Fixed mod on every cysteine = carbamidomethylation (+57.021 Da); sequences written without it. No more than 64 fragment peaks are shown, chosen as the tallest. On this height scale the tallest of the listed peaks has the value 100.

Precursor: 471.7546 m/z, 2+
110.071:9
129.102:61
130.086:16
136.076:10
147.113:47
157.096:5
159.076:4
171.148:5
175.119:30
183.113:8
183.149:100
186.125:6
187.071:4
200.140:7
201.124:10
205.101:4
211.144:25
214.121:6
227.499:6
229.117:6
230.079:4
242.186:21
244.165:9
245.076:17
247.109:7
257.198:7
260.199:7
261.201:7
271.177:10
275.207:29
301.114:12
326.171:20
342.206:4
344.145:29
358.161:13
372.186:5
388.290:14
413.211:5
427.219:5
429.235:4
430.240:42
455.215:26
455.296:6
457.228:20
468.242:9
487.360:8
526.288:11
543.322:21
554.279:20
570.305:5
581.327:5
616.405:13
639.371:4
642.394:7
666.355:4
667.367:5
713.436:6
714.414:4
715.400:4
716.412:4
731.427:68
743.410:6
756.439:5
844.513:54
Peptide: ADNVIPGTR (probable, 90%)
Modifications: none; Chemical formula: C39H67N13O14; Theoretical neutral mass: 941.4930 Da; Share of listed intensity explained: 14%; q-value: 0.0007; Protein's organism: Bos taurus
Identified fragments: 175.119 y1+, 430.240 y4+, 543.322 y5+, 642.394 y6+, 756.439 y7+, 187.071 b2+, 301.114 b3+, 413.211 y4-NH3+, 159.076 a2+

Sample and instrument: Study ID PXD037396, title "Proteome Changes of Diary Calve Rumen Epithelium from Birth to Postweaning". Organism(s): Bos taurus. The sample: strain: Holstein; material: rumen epithelium. Enzyme used for proteolysis: trypsin. Mass spectrometer: Q Exactive HF. Fragmentation method: HCD.